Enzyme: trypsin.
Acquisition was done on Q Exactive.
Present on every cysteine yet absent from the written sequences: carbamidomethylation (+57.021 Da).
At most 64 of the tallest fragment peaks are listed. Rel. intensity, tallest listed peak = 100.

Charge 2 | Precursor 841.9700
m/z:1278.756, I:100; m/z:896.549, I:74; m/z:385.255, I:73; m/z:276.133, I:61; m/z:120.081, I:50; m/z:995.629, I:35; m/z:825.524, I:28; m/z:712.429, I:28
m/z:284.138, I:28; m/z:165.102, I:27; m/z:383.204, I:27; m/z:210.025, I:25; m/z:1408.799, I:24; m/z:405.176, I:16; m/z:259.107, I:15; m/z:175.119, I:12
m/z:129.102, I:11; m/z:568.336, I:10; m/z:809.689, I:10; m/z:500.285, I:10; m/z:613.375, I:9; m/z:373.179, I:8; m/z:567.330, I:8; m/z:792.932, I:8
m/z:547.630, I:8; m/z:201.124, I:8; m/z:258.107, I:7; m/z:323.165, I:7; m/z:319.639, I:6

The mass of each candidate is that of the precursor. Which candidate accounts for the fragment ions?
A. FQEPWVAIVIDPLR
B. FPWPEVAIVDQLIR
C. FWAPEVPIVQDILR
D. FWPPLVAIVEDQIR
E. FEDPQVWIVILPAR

A
Ion matches (b and y): 11 for A, 1 for B, 2 for C, 1 for D and 1 for E.

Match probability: 0.99
Peak identities:
  120.081 imm. F
  175.119 y1
  258.107 internal-QE
  259.107 b2-NH3
  276.133 b2
  284.138 internal-PW
  385.255 y3
  405.176 b3
  500.285 y4
  567.330 internal-PWVAI
  613.375 y5
  712.429 y6
  825.524 y7
  896.549 y8
  995.629 y9
  1278.756 y11